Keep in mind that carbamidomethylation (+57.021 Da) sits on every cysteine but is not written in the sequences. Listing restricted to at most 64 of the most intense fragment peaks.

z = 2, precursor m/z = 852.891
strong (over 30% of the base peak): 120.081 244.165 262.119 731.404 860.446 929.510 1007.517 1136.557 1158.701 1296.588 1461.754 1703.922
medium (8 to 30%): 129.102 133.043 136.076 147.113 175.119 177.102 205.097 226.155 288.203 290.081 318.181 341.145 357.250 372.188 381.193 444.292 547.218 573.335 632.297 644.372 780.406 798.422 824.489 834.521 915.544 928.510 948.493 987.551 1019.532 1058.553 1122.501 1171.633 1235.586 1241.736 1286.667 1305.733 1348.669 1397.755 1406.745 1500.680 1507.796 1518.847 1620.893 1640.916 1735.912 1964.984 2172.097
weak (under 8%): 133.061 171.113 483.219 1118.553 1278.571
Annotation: y11 1296.588 | y9 1007.517 | y10 1136.557 | y7 731.404 | y8 860.446 | Imm-F 120.081 | b3 262.119 | a2 177.102 | y4 444.292 | b2 205.097 | y1 175.119 | y6 644.372 | y13 1500.680 | y2 288.203 | y5 573.335 | Imm-C(cam) 133.043 | y11-H2O 1278.571 | y10-H2O 1118.553
Plausible peptides: {"GFGFCEFESAEGVLR": "99%"}
Modifications: only the fixed ones | Formula: C76H109N19O24S | Intensity explained: 37% | Backbone bonds with an ion: 12 of 14

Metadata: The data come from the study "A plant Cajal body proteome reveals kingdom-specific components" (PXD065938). Sample origin: Nicotiana benthamiana. Experimental condition: material: leaf nuclear fractions and isolated Cajal bodies; extract: fluorescence-activated sorted nuclei and particles, crosslink reversed; method: label-free, Orbitrap Exploris 480, top20 HCD; pooled peak list. Digestion of the proteins employed trypsin. The peak lists were processed by MaxQuant, which moves fragments of known charge to their 1+ m/z.